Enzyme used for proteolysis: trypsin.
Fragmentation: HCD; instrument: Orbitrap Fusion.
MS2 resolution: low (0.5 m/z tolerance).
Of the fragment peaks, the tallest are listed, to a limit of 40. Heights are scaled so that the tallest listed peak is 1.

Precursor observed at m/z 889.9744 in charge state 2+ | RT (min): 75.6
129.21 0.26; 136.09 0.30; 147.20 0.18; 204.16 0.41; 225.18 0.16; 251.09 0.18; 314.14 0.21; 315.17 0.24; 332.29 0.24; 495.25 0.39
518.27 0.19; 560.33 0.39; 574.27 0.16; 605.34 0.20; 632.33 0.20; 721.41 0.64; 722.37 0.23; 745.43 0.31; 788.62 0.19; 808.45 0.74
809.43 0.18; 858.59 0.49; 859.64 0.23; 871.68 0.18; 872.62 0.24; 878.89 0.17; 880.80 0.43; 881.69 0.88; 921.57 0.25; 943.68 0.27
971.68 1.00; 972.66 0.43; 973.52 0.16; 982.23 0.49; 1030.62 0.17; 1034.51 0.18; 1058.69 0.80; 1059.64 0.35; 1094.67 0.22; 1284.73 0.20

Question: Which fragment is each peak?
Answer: a1 or y1-H2O 129.21 | immonium Y 136.09 | y1 147.20 | y2 204.16 | y3-NH3 315.17 | y3 332.29 | y4 495.25 | y10²⁺ 574.27 | b5 632.33 | y6 721.41 | y6 M+1 722.37 | b6 745.43 | b13²⁺ 788.62 | y7 808.45 | y7 M+1 809.43 | b7 858.59 | b7 M+1 859.64 | p-H2O²⁺ 880.80 | y8 921.57 | a8 943.68 | b8 971.68 | b8 M+1 972.66 | y9 1034.51 | b9 1058.69 | b9 M+1 1059.64 | b11 1284.73

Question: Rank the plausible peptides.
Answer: RAEFQIIISPEYQGK
Confidence in the match: very high

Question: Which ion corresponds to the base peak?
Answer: For m/z 971.68, the assignment is b8: the first 8 residues (RAEFQIII), charge 1+.

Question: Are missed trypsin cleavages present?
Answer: The number of missed sites is 1: after R1.

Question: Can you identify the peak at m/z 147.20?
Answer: The peak at m/z 147.20 is y1: the last residue (K), charge 1+.